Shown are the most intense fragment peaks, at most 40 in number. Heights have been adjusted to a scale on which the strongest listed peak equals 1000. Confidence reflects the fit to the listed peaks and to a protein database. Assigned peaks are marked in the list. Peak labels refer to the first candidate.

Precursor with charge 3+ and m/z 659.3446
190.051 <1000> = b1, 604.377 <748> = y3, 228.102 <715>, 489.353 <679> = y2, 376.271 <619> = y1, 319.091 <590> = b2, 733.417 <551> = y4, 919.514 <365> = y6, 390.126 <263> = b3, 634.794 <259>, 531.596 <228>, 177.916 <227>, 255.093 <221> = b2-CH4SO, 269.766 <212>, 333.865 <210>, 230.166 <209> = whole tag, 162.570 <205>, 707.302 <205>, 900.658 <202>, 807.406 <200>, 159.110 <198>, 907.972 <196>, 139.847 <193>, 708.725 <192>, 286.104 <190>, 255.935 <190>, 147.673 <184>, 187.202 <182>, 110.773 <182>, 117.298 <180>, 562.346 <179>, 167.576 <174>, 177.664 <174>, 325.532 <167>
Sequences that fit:
* (+42.01)-M(+15.99)EAVLNELVSVEDLK(+229.16): confident
Precursor mass error: -13.5 ppm
Share of listed intensity explained: 50%
Organism: Mus musculus
Order not shown by the fragments: V4-V9, S10-V11

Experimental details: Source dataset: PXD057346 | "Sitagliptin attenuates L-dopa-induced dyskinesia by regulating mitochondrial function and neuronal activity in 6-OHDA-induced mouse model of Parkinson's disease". The specimen is from Mus musculus. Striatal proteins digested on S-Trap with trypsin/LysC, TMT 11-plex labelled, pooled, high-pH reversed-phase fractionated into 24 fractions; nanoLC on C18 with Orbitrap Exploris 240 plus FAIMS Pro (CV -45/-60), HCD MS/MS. Sample details: run type: fraction series; material: striatum; mixed conditions: vehicle + L-dopa and sitagliptin + L-dopa; fraction: fraction 07. Proteolysis: trypsin. Instrument: Orbitrap Exploris 240; fragmentation: HCD.